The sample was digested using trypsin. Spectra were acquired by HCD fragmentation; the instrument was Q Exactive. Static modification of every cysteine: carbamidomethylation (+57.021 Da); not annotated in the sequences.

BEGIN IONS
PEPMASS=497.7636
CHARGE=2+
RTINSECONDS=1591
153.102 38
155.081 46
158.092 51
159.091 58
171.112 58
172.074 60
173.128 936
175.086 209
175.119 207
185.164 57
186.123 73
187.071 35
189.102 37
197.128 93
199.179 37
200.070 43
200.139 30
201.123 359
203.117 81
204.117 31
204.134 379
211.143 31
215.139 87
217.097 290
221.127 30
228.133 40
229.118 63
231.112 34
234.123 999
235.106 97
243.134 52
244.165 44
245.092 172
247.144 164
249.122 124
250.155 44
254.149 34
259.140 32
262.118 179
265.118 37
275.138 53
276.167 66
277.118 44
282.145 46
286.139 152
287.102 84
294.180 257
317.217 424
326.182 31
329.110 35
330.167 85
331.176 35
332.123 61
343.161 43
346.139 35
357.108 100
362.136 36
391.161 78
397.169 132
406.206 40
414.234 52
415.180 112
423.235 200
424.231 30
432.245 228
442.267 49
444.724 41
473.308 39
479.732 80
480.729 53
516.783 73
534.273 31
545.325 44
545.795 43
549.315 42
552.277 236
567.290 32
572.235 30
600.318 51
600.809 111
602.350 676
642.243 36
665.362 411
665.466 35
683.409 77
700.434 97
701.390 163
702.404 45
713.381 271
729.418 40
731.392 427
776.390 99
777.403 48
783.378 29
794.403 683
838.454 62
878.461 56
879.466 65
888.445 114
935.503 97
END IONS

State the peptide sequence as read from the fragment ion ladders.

Precursor m/z = 497.7636, charge = 2+, neutral mass = 993.513 Da.

Series: y; read from: C-terminus; start: water plus a proton (19.018):
y1 175.119: +156.101 = R
y2 276.167: +101.048 = T
y3 423.235: +147.068 = F
y4 552.277: +129.042 = E
y5 665.362: +113.085 = L/I
y6 794.403: +129.041 = E
Gap between the last y ion and the whole peptide (MH+): 200.12 = perhaps L/I + S, or T + V (order unknown)

b series, N-terminal end first, starting from the mass of a proton (1.007):
b2 201.123: +200.116 = perhaps L/I + S, or T + V (order unknown)
b3 330.167: +129.044 = E

Reading, N- to C-terminus: [200.116 Da]ELEFTR (unresolved stretches are given as masses). Mass does not tell L from I, so L stands for either.

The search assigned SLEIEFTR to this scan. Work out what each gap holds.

- SL: calculated 200.116, observed 200.116
Its calculated mass is 993.513 Da, and the precursor gives 993.513.

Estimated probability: 99%
Fragment assignments: 173.13 (a_2), 794.40 (y_6), 665.36 (y_5), 201.12 (b_2), 552.28 (y_4), 175.12 (y_1), 423.24 (y_3), 776.39 (y_6-H2O), 330.17 (b_3), 276.17 (y_2), 158.09 (y_1-NH3), 406.21 (y_3-NH3), 259.14 (y_2-NH3)
Likely interfering peptide: NFEGLDLGK, charge 2, m/z 496.76; its peaks: 204.13 (y_2), 262.12 (b_2), 317.22 (y_3), 391.16 (b_3), 432.25 (y_4), 545.33 (y_5), 602.35 (y_6), 731.39 (y_7), 878.46 (y_8)